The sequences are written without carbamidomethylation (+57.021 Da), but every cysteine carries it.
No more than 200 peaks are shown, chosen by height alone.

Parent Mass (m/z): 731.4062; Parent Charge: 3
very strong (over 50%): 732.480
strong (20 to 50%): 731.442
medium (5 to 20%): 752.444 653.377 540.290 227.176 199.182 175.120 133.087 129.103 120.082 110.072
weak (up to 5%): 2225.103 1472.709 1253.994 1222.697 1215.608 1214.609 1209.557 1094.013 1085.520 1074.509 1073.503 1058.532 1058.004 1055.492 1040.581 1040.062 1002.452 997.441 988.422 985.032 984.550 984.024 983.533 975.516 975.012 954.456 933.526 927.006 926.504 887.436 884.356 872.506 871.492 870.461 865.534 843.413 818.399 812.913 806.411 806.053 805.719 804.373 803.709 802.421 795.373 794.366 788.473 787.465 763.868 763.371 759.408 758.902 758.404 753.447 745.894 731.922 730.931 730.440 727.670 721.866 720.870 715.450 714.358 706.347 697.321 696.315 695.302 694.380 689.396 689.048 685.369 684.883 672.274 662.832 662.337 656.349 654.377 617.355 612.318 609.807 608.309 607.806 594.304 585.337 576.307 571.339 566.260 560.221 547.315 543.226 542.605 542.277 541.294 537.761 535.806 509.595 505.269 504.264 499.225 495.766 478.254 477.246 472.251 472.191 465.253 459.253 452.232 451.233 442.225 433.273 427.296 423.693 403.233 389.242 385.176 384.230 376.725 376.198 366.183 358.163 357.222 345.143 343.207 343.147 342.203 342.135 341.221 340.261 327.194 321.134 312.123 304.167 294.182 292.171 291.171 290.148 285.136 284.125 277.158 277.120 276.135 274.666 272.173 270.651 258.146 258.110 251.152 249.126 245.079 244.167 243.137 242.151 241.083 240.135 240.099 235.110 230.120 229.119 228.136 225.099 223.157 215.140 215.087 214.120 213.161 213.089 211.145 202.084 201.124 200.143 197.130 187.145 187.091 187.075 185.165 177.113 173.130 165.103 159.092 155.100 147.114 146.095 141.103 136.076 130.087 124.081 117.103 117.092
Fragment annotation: 199.182: a2, 175.120: y1, 110.072: immonium H, 540.290: y4, 653.377: y5, 752.444: y6, 227.176: b2, 342.203: internal DIL, 983.533: y17++, 477.246: b9-NH3++, 865.534: y7, 1222.697: y10, 403.233: y3, 927.006: y16++ iso1, 975.012: y17-NH3++, 1214.609: b11, 926.504: y16++, 541.294: y4 iso1, 607.806: b11++, 1040.062: y18++, 654.377: y5 iso1, 358.163: internal IED, 270.651: y4++, 753.447: y6 iso1, 1215.608: b11 iso1, 327.194: y5++, 433.273: y7++, 608.309: b11++ iso1, 290.148: y2, 341.221: b3, 376.725: y6++, 975.516: y17-NH3++ iso1, 366.183: internal HLD
Potential peptides:
  ILNSGEDKIEDILVLHLDR, probability 99%
Mods: none
Calculated mass: 2191.1848 Da
Share of listed intensity explained: 21%
Cleavages seen: 12 of 18
Protein: Inositol polyphosphate 5-phosphatase OCRL (OCRL, Q01968)
Position in protein: 645-663
Species: Homo sapiens
Precursor neutral mass: 2191.197 Da
Residues the ladder does not order: S4-I9, E10-D11

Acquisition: Sample organism: Homo sapiens. Fragmentation mode: HCD.